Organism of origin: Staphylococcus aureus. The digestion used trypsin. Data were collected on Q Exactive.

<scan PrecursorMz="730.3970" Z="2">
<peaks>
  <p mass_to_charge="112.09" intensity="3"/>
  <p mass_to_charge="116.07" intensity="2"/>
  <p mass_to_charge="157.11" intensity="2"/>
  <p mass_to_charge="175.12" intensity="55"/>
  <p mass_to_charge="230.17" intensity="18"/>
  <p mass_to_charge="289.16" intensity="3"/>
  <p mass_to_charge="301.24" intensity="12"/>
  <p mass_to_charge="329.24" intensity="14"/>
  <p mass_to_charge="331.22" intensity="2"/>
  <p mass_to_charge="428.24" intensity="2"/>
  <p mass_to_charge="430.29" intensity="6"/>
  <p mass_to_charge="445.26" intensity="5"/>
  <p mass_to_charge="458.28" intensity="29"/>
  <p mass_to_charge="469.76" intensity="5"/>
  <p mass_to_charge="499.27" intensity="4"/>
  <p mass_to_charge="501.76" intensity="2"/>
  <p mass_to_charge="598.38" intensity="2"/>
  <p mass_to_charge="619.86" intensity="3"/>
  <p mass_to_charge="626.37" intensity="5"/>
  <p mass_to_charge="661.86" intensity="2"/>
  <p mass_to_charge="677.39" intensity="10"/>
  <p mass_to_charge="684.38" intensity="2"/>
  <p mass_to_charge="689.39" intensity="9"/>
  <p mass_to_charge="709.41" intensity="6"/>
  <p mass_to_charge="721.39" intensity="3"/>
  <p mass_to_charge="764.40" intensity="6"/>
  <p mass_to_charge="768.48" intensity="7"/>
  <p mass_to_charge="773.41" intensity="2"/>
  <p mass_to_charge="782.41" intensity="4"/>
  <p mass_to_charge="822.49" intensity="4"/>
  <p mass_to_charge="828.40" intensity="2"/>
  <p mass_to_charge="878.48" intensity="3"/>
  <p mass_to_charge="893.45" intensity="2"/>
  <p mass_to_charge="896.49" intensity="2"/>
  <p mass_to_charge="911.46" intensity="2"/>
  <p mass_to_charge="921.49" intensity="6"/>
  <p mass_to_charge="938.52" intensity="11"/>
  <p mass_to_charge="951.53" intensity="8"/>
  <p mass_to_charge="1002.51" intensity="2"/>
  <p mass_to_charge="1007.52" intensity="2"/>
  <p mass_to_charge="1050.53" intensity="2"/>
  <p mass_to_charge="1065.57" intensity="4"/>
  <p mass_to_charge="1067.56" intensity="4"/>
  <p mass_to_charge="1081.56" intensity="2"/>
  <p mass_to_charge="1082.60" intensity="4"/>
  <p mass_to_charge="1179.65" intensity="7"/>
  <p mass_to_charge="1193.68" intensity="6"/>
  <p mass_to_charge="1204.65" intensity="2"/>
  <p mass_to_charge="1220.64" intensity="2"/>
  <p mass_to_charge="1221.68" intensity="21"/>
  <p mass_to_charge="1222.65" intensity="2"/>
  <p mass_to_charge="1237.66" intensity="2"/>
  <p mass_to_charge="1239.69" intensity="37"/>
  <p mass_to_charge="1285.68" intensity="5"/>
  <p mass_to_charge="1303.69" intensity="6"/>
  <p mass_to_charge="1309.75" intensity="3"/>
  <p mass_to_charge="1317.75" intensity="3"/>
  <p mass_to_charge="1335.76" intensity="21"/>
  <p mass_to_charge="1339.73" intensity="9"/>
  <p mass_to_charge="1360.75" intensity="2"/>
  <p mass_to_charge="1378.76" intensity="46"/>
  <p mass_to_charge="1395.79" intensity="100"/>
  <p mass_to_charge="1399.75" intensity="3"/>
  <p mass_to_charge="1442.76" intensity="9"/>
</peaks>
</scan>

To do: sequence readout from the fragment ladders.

Since the precursor at m/z 730.3970 has charge 2+, its neutral mass is 1458.779 Da.

y ladder (C-terminus first), start = water + proton (19.018):
y1 175.12: +156.10 = R
y2 331.22: +156.10 = R
y3 445.26: +114.04 = N
y(n) 1002.51: +557.25 = an unresolved gap
The gap from the last y ion to the whole peptide (MH+) is 457.28, which corresponds to a gap consistent with D + L/I, or E + V, after taking off the terminal +229.16

The b series is read from the N-terminus and starts from a proton (1.007):
b1 329.24: +328.23 = V with the terminal +229.16
b2 458.28: +129.04 = E
b4 626.37: +168.09 = a gap consistent with A + P
b5 773.41: +147.04 = M(+15.99)
b(n) 1285.68: +512.27 = an unresolved gap
Step from the final b ion to the whole peptide (MH+ - H2O): 156.10 = R

Across the two ladders, b 773.41 to the complement of y 445.26: 242.12 = a gap consistent with E + L/I

So far the sequence reads (tmt)-VE[168.09 Da]M(ox)[242.12 Da]NRR, with masses in place of the unread parts.

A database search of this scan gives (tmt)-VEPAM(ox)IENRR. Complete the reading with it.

PA weighs 168.090, for the gap of 168.09.
IE weighs 242.127, for the gap of 242.12.
The peptide's calculated mass is 1458.782 Da.

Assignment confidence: 0.99
Labelled peaks: 175.12: y1+, 331.22: y2+, 445.26: y3+, 1002.51: y8+, 501.76: y8++, 329.24: b1+, 458.28: b2+, 626.37: b4+, 773.41: b5+, 1285.68: b9+, 157.11: y1-H2O+, 428.24: y3-NH3+, 938.52: y8-CH4SO+, 469.76: y8-CH4SO++, 1067.56: y9-CH4SO+, 709.41: b5-CH4SO+, 822.49: b6-CH4SO+, 951.53: b7-CH4SO+, 1065.57: b8-CH4SO+, 1221.68: b9-CH4SO+, 301.24: a1+, 430.29: a2+, 598.38: a4+, 721.39: precursor-H2O++, 112.09: imm. R-NH3, 230.17: tag ion